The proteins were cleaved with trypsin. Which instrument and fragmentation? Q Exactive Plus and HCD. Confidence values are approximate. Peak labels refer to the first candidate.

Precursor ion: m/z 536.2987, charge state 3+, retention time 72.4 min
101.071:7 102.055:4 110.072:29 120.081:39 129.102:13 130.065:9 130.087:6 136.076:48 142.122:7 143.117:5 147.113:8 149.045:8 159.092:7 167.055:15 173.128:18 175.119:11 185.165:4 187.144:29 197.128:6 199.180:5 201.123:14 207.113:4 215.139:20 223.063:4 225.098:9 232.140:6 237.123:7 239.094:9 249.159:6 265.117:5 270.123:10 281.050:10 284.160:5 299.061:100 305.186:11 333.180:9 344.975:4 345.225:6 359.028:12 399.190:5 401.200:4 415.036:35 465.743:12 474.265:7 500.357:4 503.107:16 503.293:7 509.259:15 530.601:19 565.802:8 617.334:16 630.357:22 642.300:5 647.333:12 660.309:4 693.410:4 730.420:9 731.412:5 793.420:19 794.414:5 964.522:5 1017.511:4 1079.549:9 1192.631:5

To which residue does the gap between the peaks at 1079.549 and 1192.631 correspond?
Gap of 113.082 observed, consistent with residue mass 113.084 for leucine or isoleucine (L/I).

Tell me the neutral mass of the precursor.
It is 1605.874 Da, since (m/z − 1.00728) × 3 gives that value.

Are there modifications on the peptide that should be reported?
Yes. To be listed: a diglycine remnant of ubiquitin on K12.

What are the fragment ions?
- y1 +K, 147.11
- y3 +NK(+114.04), 503.29
- y4 +N, 617.33
- y5 +L, 730.42
- y7 +SF, 964.52
- y8 +D, 1079.55
- y9 +L, 1192.63
- b2 +IT, 215.14
- y1-H2O, 129.10
- y1-NH3, 130.09
- b2-H2O, 197.13
- a2, 187.14
- imm. F, 120.08

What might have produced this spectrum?
ITTVLDSFLNNK(+114.04)K [very high]
Probable second peptide in the scan: QWYLSHYGVELGR (3+), giving y1 175.12, y2 232.14, y3 345.23, y4 474.27, y6 630.36, y7 793.42, y9 1017.51